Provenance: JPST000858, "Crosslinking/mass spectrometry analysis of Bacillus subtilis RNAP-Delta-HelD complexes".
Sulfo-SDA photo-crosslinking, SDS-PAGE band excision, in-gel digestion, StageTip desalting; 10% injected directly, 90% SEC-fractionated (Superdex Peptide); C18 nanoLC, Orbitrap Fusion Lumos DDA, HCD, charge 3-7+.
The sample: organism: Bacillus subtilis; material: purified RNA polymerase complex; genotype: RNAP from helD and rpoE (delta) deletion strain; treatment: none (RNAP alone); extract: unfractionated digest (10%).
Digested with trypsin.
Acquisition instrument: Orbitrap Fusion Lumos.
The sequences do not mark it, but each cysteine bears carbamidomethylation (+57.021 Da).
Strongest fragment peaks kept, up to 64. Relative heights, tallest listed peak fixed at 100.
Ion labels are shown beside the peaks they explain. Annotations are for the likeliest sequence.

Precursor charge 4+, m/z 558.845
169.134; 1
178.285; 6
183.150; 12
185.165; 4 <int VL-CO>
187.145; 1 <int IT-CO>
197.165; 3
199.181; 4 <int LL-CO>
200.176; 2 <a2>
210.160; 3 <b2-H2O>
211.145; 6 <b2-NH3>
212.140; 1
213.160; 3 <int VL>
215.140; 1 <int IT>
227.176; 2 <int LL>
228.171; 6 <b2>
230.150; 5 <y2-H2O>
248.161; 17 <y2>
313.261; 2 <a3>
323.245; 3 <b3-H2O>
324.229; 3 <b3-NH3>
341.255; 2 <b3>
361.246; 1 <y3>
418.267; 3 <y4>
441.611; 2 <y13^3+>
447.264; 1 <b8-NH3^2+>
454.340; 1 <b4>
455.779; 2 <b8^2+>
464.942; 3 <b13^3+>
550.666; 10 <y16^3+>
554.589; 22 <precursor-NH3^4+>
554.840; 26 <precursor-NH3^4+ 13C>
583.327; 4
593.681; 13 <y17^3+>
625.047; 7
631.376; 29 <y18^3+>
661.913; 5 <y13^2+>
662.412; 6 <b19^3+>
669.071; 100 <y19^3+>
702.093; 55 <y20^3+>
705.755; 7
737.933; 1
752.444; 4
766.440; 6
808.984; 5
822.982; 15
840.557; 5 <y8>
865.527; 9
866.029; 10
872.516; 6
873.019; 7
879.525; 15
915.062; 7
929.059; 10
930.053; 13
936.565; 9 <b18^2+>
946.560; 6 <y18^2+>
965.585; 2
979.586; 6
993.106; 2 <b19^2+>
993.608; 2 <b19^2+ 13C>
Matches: {"KVLLEGNRPATGRPVLLGITK": "99%"}
Calculated mass: 2231.3478 Da
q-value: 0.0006
Precursor neutral mass: 2231.351 Da
Order taken from the database: G6-R8, P9-R13, P14-L17, T20-K21